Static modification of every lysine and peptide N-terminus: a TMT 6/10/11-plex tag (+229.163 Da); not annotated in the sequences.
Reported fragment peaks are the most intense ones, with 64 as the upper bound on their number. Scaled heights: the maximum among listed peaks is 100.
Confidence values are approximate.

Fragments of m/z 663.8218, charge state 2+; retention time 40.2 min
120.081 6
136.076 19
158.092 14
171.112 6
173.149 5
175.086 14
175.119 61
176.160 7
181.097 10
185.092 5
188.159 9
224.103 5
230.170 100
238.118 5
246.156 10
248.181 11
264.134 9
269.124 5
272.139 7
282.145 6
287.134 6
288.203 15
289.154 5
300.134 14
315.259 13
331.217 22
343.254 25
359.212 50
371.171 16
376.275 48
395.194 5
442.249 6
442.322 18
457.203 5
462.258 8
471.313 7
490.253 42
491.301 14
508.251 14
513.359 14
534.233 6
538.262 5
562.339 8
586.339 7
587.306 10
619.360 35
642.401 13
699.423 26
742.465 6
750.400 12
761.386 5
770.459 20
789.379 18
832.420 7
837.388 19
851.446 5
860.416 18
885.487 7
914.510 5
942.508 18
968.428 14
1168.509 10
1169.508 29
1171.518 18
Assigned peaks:
* 136.076 = Imm-Y
* 158.092 = y1-NH3
* 175.119 = y1
* 230.170 = whole tag
* 287.134 = y2-NH3
* 331.217 = a1
* 359.212 = b1
* 371.171 = internal-PW[Oxidation]A
* 462.258 = a2
* 490.253 = b2
* 534.233 = internal-PW[Oxidation]AY
* 538.262 = y4
* 587.306 = b3
* 761.386 = a4
* 789.379 = b4
* 832.420 = a5
* 837.388 = y6
* 860.416 = b5
* 968.428 = y7
Match: EMPW[Oxidation]AYER
Estimated confidence: 90%
Close rivals: EMP[Oxidation]WAYER [5%]
Too few site-determining ions to place the modification firmly.
Mods: oxidation on W4
Elemental formula: C57[13C]4H88N13[15N]O17S
Calculated mass: 1325.6277 Da
Error: +1.0 ppm
Share of listed intensity explained: 45%
Neutral mass: 1325.629 Da
Order taken from the database: Y6-E7

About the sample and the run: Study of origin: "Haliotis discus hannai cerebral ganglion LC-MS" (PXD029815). The biological source of the sample is Haliotis discus hannai. The sample: run type: fraction series; material: cerebral ganglion; time of day: 00:00 (group D) and 12:00 (group L) mixed in TMT set. The enzyme used for digestion was trypsin. Acquired on LTQ FT with HCD.